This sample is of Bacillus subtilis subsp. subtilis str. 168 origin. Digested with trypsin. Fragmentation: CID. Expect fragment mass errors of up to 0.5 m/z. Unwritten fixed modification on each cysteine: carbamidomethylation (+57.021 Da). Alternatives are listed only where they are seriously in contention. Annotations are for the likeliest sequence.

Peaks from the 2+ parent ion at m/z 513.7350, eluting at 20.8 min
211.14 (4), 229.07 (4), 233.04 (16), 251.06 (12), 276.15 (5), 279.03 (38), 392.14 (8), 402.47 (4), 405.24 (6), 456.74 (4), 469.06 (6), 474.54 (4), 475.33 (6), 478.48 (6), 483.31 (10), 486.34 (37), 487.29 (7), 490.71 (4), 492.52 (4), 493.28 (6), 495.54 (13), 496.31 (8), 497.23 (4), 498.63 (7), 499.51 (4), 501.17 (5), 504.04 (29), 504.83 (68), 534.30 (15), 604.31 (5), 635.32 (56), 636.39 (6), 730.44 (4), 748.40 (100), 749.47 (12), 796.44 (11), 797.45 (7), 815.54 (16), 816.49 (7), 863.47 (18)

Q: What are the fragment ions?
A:
276.15	y2 +EK
405.24	y3 +E
534.30	y4 +E
635.32	y5 +T
748.40	y6 +L
863.47	y7 +D
279.03	b2 +YD
392.14	b3 +L
493.28	b4 +T
730.44	y6-H2O
475.33	b4-H2O
604.31	b5-H2O
251.06	a2
504.83	p-H2O(2+)
636.39	y5 iso1
749.47	y6 iso1

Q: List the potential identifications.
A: {"YDLTEEEK": "99%"}